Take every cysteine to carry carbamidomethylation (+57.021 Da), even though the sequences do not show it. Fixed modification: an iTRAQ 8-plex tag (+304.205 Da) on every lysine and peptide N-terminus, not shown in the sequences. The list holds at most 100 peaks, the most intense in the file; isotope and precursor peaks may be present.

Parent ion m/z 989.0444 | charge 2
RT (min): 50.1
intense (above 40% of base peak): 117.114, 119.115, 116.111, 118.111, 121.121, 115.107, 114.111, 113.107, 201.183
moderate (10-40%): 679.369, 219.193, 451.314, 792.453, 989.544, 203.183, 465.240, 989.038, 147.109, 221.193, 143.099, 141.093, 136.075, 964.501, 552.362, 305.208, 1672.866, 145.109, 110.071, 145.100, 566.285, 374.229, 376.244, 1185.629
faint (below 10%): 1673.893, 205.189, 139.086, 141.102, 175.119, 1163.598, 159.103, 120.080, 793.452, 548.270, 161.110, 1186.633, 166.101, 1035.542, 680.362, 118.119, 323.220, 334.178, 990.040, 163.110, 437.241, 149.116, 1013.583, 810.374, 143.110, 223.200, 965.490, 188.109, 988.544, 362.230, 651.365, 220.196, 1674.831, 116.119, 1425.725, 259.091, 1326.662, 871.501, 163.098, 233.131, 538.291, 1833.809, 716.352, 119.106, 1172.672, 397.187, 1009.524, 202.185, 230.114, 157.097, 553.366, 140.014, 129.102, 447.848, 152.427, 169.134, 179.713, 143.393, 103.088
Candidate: CTLIGDAAGYVTK 0.99
Elemental formula: C73[13C]14H145N21[15N]2O26S | Calculated mass: 1976.0862 Da | Mass error: -6.1 ppm | Cleavages seen: 10 of 12 | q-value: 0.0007 | Measured neutral mass: 1976.074 Da | Order not shown by the fragments: G5-D6, A8-G9
Marked peaks:
* 451.314 = y1
* 552.362 = y2
* 1013.583 = y7
* 1185.629 = y9
* 465.240 = b1
* 566.285 = b2
* 679.369 = b3
* 792.453 = b4
* 964.501 = b6
* 1035.542 = b7
* 1163.598 = b9
* 1326.662 = b10
* 1425.725 = b11
* 548.270 = b2-18
* 437.241 = a1
* 538.291 = a2
* 989.038 = prec^2
* 136.075 = imm. Y
* 305.208 = cleaved tag
* 113.107 = reporter ion
* 114.111 = reporter ion
* 115.107 = reporter ion
* 116.111 = reporter ion
* 116.119 = reporter ion
* 117.114 = reporter ion
* 118.111 = reporter ion
* 118.119 = reporter ion
* 119.106 = reporter ion
* 119.115 = reporter ion
* 121.121 = reporter ion
* 553.366 = y2 iso1
* 793.452 = b4 iso1
* 989.544 = prec^2 iso1
* 990.040 = prec^2 iso2
* 1186.633 = y9 iso1

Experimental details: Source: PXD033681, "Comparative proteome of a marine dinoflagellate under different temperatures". Organism: Prorocentrum donghaiense. Experimental condition: material: cells; medium: K medium in filtered seawater (30 psu); itraq mix: 19, 22, 25 and 28 °C, two biological replicates each. Protease: trypsin. The spectra come from Q Exactive, and fragmentation was by HCD.